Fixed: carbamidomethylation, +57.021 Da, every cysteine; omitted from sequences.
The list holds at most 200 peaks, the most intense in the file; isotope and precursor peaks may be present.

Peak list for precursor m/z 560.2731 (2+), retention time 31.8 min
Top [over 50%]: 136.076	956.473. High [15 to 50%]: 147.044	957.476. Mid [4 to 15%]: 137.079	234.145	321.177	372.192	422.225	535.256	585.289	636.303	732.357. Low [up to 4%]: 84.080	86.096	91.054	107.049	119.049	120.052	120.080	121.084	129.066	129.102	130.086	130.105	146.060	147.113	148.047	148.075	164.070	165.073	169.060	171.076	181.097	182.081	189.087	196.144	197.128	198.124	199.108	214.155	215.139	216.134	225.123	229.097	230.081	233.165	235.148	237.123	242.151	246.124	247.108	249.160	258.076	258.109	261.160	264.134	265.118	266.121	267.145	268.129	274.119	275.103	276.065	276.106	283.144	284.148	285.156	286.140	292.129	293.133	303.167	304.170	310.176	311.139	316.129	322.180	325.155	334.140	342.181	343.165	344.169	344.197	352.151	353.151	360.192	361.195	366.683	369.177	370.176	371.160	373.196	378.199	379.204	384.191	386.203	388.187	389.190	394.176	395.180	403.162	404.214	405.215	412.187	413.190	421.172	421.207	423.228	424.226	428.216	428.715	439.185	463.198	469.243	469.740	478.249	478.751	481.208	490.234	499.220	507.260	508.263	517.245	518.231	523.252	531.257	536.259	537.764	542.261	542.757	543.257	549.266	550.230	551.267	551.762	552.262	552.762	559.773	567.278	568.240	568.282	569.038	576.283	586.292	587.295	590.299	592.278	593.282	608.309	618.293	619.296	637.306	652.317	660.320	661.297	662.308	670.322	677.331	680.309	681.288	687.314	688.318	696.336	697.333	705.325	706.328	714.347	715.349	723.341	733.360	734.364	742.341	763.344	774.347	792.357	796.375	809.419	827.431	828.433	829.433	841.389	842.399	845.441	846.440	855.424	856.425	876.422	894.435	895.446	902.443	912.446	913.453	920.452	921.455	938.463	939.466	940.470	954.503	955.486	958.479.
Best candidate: YQ[-17.0265]IFYTSSK, 70%
Marked peaks:
imm Y 136.076
y(8) 956.473
y(8) iso1 957.476
y(4) 422.225
y(3) 321.177
y(5) 585.289
y(6) 732.357
imm Y iso1 137.079
internal Q[-17.0265]IF 372.192
b(4) 535.256
y(2) 234.145
y(8) iso2 958.479
y(8)-H2O 938.463
a(4) 507.260
imm F 120.080
y(1)-H2O 129.102
y(1) 147.113
y(6) iso1 733.360
a(3) 360.192
b(3) 388.187
precursor-NH3++ 551.762
y(5) iso1 586.292
y(8)-H2O iso1 939.466
internal FYT-H2O 394.176
y(4) iso1 423.228
precursor-H2O++ 551.267
y(5)-H2O 567.278
y(2)-H2O 216.134
y(6)-H2O 714.347
internal YT 265.118
b(2) 275.103
y(4)-H2O 404.214
internal FYT 412.187
internal FY-CO 283.144
y(1)-NH3 130.086
internal FY 311.139
imm L/I 86.096
b(4) iso1 536.259
precursor-NH3++ iso1 552.262
y(3) iso1 322.180
y(7)-H2O 827.431
y(3)-H2O 303.167
a(2) 247.108
b(2)-NH3 258.076
b(3)-H2O 370.176
a(4) iso1 508.263
internal YTS-H2O 334.140
internal Q[-17.0265]IF iso1 373.196
internal Q[-17.0265]I-CO 197.128
internal YT-CO 237.123
imm K-NH3 84.080
b(4)-H2O 517.245
y(6)-H2O iso1 715.349
a(3) iso1 361.195
b(4)-NH3 518.231
y(7) 845.441
b(3)-NH3 371.160
internal TS-H2O 171.076
b(3) iso1 389.190
internal IF 261.160
y(4)-H2O iso1 405.215
y(7)-H2O iso1 828.433
internal FYT iso1 413.190
y(6) iso2 734.364
y(2) iso1 235.148
internal IF-CO 233.165
internal IFY 424.226
y(5)-H2O iso1 568.282
y(8)-H2O iso2 940.470
y(5) iso2 587.295
precursor-NH3++ iso2 552.762
b(5)-H2O 680.309
internal YTS 352.151
y(6)++ 366.683
internal FYT-H2O iso1 395.180
imm F iso1 121.084
b(2) iso1 276.106
y(7) iso1 846.440
internal YTSS 439.185
internal TS 189.087
internal FYTS 499.220
y(3)-H2O iso1 304.170
internal YT iso1 266.121
b(5)-NH3 681.288
y(1)-H2O iso1 130.105
internal FY-CO iso1 284.148
y(7)-H2O iso2 829.433
internal Q[-17.0265]I 225.123

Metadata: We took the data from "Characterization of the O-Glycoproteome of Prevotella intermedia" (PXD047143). The sample analysed here came from Prevotella intermedia ATCC 25611 = DSM 20706. Experimental condition: strain: ATCC 25611. Digest: trypsin. MS used: Orbitrap Fusion Lumos.